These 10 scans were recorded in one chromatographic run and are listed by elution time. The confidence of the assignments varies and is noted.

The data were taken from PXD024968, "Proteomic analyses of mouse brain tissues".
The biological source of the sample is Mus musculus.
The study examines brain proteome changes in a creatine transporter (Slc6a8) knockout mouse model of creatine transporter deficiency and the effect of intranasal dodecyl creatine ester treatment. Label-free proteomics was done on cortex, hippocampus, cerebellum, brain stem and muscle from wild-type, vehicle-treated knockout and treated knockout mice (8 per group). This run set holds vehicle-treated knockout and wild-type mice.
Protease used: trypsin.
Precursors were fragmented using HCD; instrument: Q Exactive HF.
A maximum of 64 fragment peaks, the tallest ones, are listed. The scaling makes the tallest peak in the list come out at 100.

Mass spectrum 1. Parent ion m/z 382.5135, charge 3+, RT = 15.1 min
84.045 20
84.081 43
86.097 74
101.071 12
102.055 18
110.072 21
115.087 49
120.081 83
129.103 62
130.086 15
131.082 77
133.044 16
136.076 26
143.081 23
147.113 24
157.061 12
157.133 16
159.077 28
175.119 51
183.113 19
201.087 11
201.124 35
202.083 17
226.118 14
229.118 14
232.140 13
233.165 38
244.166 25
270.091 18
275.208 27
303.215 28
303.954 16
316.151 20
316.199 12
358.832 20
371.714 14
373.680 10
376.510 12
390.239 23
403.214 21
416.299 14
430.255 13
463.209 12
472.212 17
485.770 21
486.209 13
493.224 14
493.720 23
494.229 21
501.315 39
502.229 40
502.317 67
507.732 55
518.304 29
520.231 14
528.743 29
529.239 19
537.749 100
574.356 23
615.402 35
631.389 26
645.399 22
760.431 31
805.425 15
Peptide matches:
  AAQEEYIKR with a calcium ion in place of two protons (+37.947 Da) (unlocalised) (prob. 0.90)
Peak assignments: Imm-E-H2O 84.045, Imm-K-NH3 84.081, Imm-L/I 86.097, Imm-Q 101.071, Imm-E 102.055, a2 115.087, Imm-Y 136.076, b2 143.081, y1 175.119, y2 303.215, y8^3 358.832, y5^2 373.680, precursor-H2O^3 376.510, y3 416.299, b8^2 486.209, y7-H2O^2 493.224, y7-NH3^2 493.720, y7^2 502.229, y8-H2O^2 528.743, y8-NH3^2 529.239, y8^2 537.749

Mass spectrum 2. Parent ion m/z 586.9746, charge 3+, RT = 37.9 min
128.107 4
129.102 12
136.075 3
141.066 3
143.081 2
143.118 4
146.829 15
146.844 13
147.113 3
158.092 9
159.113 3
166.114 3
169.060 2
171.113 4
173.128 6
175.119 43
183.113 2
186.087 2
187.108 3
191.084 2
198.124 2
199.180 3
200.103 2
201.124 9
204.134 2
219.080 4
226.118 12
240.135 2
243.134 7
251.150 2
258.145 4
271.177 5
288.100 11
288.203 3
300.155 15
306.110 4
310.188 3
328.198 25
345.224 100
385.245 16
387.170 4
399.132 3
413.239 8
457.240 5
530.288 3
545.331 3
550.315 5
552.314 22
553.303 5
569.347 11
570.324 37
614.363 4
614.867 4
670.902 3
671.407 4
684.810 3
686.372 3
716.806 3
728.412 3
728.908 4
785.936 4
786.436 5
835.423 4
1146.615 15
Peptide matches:
  VTGEPQPTITWTKDGK selected as M+1 (prob. 0.90)
Modified residues: none
Bond coverage: 7 of 15
Species: Mus musculus
Peak assignments: y1-H2O 129.102, y1 147.113, a2 173.128, b2-H2O 183.113, y2-NH3 187.108, b2 201.124, y2 204.134, b3-H2O 240.135, b3 258.145, y5-H2O 530.288, y12^2 686.372, y7 835.423, y10 1146.615

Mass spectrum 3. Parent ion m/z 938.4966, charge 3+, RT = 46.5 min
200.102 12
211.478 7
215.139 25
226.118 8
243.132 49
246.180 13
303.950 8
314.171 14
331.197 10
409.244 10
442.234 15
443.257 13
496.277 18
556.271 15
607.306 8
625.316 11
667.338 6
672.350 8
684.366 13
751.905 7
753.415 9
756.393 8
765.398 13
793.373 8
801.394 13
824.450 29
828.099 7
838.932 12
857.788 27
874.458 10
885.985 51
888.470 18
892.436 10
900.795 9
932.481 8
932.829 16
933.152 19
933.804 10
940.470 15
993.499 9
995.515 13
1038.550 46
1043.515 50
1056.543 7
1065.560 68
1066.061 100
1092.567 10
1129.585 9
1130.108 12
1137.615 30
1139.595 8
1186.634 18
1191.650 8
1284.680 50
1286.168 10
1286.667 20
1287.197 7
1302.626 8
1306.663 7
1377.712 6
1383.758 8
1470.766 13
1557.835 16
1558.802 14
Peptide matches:
  IEAQNKPFDAK(me)SSVFVVDAKESYVK (prob. 0.85)
  another sequence or form (prob. 0.15)
Modified residues: methylation on K11
Precursor mass error: +1.2 ppm
Bond coverage: 18 of 24
Species: Mus musculus
Peak assignments: int AQ 200.102, a2 215.139, b2 243.132, y2 246.180, b3 314.171, y3 409.244, b4 442.234, y4 496.277, b5 556.271, y5-H2O 607.306, y5 625.316, b6-NH3 667.338, b12^2 672.350, b6 684.366, y6 753.415, b14-H2O^2 756.393, b14^2 765.398, y7 824.450, b15^2 838.932, y23^3 857.788, y16^2 885.985, b16^2 888.470, y24^3 900.795, precursor-H2O^3 932.481, precursor-NH3^3 932.829, b18^2 995.515, y9 1038.550, b9 1043.515, y19-H2O^2 1056.543, y19^2 1065.560, y19^2 iso1 1066.061, y10 1137.615, y21^2 1186.634, y11 1284.680, y23^2 1286.168, y23^2 iso1 1286.667, y12 1383.758, y13 1470.766

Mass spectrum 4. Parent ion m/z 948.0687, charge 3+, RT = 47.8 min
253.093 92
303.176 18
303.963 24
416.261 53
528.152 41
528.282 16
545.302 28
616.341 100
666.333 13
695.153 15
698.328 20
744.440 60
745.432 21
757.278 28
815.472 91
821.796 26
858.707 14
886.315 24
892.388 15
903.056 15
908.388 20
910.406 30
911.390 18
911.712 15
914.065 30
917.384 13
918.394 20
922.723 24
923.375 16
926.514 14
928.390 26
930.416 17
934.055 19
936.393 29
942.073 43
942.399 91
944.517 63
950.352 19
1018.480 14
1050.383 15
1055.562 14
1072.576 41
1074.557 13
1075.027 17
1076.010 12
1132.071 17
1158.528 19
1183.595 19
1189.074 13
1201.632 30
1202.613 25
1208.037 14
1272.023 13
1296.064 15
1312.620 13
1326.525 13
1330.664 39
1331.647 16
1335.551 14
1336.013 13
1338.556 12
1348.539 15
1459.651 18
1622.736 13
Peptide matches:
  HDC(cam)DLLREQYEEEQEAKAELQR and an iron(III) ion in place of three protons (+52.911 Da), position not fixed by the fragments (prob. 0.90)
Peak assignments: y2 303.176, y3 416.261, y4-NH3 528.282, y4 545.302, y5 616.341, y6 744.440, y7 815.472, y8-H2O 926.514, precursor-H2O^3 942.073, precursor-NH3^3 942.399, y8 944.517, y16^2 1018.480, y9-NH3 1055.562, y9 1072.576, y17^2 1075.027, y10-H2O 1183.595, y19^2 1189.074, y10 1201.632, y11 1330.664, y13 1622.736

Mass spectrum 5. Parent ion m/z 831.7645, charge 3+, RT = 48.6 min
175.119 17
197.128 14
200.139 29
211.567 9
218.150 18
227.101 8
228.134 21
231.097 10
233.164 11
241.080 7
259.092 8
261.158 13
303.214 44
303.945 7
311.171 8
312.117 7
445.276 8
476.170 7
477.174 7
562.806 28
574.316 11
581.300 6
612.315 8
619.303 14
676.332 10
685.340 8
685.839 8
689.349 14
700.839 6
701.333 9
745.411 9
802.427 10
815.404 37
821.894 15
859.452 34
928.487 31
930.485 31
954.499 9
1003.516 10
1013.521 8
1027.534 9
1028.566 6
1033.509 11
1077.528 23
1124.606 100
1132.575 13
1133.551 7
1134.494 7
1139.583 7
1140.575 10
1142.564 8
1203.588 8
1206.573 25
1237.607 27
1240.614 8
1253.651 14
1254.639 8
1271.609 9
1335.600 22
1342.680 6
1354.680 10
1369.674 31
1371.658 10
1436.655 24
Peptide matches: no reliable match

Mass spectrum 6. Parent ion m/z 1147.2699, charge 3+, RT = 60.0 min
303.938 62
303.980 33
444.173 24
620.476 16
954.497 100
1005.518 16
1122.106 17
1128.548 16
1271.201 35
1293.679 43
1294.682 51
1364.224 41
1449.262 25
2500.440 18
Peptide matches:
  AENEVGIGEPSLPSRPVVAKDPIEPPGPPTNFK selected as M+1 (prob. 0.60)
  another sequence or form (prob. 0.40)
Peak assignments: b4 444.173, y9 954.497, b22^2 1122.106, y12 1293.679, y12 iso1 1294.682

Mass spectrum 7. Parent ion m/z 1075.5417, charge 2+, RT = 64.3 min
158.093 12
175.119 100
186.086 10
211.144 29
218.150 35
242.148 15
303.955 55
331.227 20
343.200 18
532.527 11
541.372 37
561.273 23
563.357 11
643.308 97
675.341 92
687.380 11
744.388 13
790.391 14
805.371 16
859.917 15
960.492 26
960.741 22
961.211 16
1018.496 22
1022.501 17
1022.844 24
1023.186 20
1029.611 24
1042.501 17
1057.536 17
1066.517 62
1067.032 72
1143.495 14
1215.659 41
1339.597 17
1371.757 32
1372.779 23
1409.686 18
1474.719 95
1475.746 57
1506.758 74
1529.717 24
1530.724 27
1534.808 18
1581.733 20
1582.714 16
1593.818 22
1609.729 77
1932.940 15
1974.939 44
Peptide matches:
  VAAENMYGVGEPVQAAPIIAK + a sodium ion in place of a proton (+21.982 Da) (site open) (prob. 0.40)
  RGTGGVDTAAVGAVFDISNADR selected as M+1 (prob. 0.20)
  another sequence or form (prob. 0.40)
More than one peptide fits the precursor and some of the fragments.
Peak assignments under the best match: y2 218.150, b3 242.148, y3 331.227, y5 541.372, precursor-NH3^2 1067.032, b11 1143.495, y12 1215.659, b13 1339.597, y14 1371.757, y15 1534.808, a16 1581.733, b16 1609.729, b19 1932.940

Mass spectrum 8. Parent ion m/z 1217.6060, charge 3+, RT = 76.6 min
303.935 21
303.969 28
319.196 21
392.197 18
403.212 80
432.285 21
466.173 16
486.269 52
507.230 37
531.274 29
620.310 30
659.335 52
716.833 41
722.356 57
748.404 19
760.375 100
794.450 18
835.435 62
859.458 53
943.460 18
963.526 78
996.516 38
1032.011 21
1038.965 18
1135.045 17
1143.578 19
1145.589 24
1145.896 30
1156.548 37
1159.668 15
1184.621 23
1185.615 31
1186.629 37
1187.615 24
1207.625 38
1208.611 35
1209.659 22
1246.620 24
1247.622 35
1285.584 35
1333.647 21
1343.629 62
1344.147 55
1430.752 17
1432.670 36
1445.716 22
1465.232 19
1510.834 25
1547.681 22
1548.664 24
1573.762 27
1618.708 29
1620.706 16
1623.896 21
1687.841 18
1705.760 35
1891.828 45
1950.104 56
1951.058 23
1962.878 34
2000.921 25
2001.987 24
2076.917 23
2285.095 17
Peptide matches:
  KSPFFDIKPVSIDVIAGESADFEC(cam)HVTGAQPMR selected as M+2 (prob. 0.99)
Modified residues: carbamidomethylation on C24
Bond coverage: 18 of 32
Species: Mus musculus
Peak assignments: int PFF 392.197, y3 403.212, int PFFD 507.230, y4 531.274, int PFFDI 620.310, y6 659.335, y12^2 716.833, b6 722.356, int PFFDIK 748.404, y7 760.375, b7 835.435, y8 859.458, b8 963.526, y9 996.516, y10 1156.548, b10 1159.668, y11 1285.584, y25^2 1343.629, y12 1432.670, y13 1547.681, y14 1618.708, y15 1705.760, y17 1891.828, y18 1962.878

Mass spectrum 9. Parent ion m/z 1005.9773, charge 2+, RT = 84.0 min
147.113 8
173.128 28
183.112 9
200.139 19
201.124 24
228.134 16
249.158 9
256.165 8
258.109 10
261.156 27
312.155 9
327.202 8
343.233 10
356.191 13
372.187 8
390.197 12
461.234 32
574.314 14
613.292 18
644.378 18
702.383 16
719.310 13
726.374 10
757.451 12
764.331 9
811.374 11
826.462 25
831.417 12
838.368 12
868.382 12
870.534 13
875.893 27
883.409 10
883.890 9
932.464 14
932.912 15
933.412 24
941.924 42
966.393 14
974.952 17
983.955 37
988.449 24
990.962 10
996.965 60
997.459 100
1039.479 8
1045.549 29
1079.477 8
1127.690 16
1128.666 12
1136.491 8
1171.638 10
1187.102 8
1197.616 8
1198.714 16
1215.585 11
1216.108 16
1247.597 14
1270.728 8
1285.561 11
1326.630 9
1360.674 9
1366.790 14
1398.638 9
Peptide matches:
  NLQQEISDLTEQIAEGGK + a potassium ion in place of a proton (+37.956 Da) (site open) (prob. 0.90)
Peak assignments: y1 147.113, int IS-CO 173.128, int IS-H2O 183.112, a2 200.139, int IS 201.124, b2 228.134, int QE 258.109, y3 261.156, b3 356.191, y4-H2O 372.187, y4 390.197, y5 461.234, y6 574.314, b5 613.292, y7 702.383, b6 726.374, y8 831.417, y16-H2O^2 883.409, y16-NH3^2 883.890, y9 932.464, b8 966.393, precursor-H2O^2 996.965, precursor-NH3^2 997.459, y10 1045.549, b9 1079.477, y12 1285.561, y13 1398.638

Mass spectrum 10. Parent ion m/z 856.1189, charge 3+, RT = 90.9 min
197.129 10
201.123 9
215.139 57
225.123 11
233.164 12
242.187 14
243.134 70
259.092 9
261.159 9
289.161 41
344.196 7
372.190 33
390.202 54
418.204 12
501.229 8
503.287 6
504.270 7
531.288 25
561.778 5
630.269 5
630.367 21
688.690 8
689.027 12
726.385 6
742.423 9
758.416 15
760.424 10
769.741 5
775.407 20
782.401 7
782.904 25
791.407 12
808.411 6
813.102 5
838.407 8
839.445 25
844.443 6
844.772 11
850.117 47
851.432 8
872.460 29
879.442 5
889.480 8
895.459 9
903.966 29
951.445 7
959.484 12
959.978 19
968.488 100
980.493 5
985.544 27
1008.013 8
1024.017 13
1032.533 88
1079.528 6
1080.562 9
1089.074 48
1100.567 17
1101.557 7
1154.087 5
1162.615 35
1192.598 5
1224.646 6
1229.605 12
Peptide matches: no confident match